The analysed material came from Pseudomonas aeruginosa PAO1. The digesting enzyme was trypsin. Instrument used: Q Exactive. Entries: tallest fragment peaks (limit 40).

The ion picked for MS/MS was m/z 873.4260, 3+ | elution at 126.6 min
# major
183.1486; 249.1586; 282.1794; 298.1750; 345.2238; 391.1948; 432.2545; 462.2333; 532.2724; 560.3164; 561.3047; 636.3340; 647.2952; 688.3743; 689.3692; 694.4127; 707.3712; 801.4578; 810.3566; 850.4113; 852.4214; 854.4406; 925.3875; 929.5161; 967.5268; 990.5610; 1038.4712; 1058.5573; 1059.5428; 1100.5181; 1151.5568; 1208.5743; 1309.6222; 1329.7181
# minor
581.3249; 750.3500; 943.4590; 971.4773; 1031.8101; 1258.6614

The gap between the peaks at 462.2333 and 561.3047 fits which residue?
A residue mass of 99.0684, that of valine (V), matches the observed gap of 99.0714.

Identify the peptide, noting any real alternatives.
LYNAVQYGLDTATGLIDYDEVER
Reliability: confident

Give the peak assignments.
532.2724 (y4+), 647.2952 (y5+), 810.3566 (y6+), 925.3875 (y7+), 1038.4712 (y8+), 1151.5568 (y9+), 1208.5743 (y10+), 391.1948 (b3+), 462.2333 (b4+), 561.3047 (b5+), 689.3692 (b6+), 852.4214 (b7+), 1309.6222 (b12+), 249.1586 (a2+)

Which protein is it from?
Serine hydroxymethyltransferase 2 (glyA2, Q9I138), residues 139 to 161 (shared; other genes: 1).

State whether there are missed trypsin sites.
The peptide contains none.

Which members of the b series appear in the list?
b3, b4, b5, b6, b7 and b12.

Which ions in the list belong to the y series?
y4, y5, y6, y7, y8, y9 and y10.